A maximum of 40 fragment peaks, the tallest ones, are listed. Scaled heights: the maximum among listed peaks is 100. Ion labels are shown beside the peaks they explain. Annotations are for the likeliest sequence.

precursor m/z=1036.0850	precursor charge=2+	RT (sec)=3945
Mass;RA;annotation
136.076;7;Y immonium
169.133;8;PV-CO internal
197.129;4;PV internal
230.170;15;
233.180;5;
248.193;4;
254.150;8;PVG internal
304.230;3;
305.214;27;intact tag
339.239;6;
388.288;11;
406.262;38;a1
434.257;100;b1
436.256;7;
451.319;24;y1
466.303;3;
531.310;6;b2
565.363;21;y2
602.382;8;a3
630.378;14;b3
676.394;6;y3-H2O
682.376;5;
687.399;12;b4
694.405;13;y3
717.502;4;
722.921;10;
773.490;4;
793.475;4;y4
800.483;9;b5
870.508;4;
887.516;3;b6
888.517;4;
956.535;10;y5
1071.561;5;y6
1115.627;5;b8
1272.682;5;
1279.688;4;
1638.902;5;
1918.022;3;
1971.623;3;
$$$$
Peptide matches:
1) [+304.2071]-EPVGLSIDYVENK[+304.2071] - 0.99
Modifications: a TMTpro tag on the N-terminus and a TMTpro tag on K13 | Calculated monoisotopic mass: 2070.1494 Da | Precursor error: +2.9 ppm | Intensity explained: 76% | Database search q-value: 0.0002 | Order taken from the database: none

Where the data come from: Sample from Rattus norvegicus. Enzymatic digestion was performed using trypsin. Fragment spectra were generated by HCD and measured on Orbitrap Fusion.